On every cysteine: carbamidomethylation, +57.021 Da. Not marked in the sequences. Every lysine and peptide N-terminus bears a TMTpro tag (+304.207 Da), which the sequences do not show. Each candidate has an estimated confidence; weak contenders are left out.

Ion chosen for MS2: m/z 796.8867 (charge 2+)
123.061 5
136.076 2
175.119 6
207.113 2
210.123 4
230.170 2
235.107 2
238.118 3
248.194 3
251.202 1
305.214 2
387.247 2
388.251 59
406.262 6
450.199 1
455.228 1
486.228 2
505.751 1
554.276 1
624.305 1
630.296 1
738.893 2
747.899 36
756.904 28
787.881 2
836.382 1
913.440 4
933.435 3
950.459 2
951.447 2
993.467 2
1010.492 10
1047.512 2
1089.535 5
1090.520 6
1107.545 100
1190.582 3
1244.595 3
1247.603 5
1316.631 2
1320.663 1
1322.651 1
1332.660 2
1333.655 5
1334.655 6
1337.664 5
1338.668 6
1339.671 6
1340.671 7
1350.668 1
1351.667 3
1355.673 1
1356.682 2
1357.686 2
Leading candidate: T(+79.97)PPPYSVYER [90%]
Modifications: phosphorylation on T1
Intensity explained: 49%
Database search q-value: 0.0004
Protein: Dedicator of cytokinesis protein 4 (DOCK4, Q8N1I0)
Taxon: Homo sapiens
Observed mass: 1591.759 Da
Order not shown by the fragments: P4-E9
Peak labels: imm. Y = 136.076, y1 = 175.119, whole tag = 305.214, y3-NH3 = 450.199, internal PPPY = 455.228, b1 = 486.228, y8^2 = 505.751, y9^2 = 554.276, parent-H3PO4^2 = 747.899, parent-H2O^2 = 787.881, y7 = 913.440, y8-NH3 = 993.467, y8 = 1010.492, y9-H2O = 1089.535, y9-NH3 = 1090.520, y9 = 1107.545

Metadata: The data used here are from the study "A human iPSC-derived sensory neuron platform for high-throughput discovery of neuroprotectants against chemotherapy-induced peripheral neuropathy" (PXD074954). The sample was obtained from Homo sapiens. The sample: run type: fraction series; extract: Fe-NTA phosphopeptide enrichment; fraction: 21. Enzyme: trypsin. Note that the data were acquired on Orbitrap Ascend with HCD fragmentation.